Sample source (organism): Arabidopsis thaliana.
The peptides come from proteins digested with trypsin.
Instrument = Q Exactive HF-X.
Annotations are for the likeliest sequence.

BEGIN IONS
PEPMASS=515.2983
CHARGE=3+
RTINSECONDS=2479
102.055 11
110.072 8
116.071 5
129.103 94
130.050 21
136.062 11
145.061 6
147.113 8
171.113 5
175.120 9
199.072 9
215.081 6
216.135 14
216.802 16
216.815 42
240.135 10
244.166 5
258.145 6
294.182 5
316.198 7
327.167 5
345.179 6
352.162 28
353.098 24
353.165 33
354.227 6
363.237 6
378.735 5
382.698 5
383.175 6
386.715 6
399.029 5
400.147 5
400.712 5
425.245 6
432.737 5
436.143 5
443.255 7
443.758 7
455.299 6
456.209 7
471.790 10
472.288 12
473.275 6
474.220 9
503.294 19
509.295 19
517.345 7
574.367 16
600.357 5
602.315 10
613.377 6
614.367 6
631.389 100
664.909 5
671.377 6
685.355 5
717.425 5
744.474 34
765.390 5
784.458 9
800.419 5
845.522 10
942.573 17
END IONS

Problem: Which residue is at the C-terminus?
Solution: Lysine, i.e. K.

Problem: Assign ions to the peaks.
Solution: 147.113 y1; 517.345 y4; 574.367 y5; 631.389 y6; 316.198 y6^2; 744.474 y7; 845.522 y8; 942.573 y9; 471.790 y9^2; 600.357 y11^2; 472.288 y13^3; 130.050 b1; 345.179 b3; 474.220 b4; 602.315 b5; 800.419 b7; 400.712 b7^2; 129.103 y1-H2O; 613.377 y6-H2O; 614.367 y6-NH3; 199.072 b2-H2O; 327.167 b3-H2O; 456.209 b4-H2O; 102.055 a1; 509.295 precursor-H2O^3; 171.113 int(LG); 216.135 int(SK); 240.135 int(KE-H2O); 258.145 int(KE); 473.275 int(SKEK)

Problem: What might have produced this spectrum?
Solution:
1) [Acetyl]-SSKEKPTLGGTRIK | 99%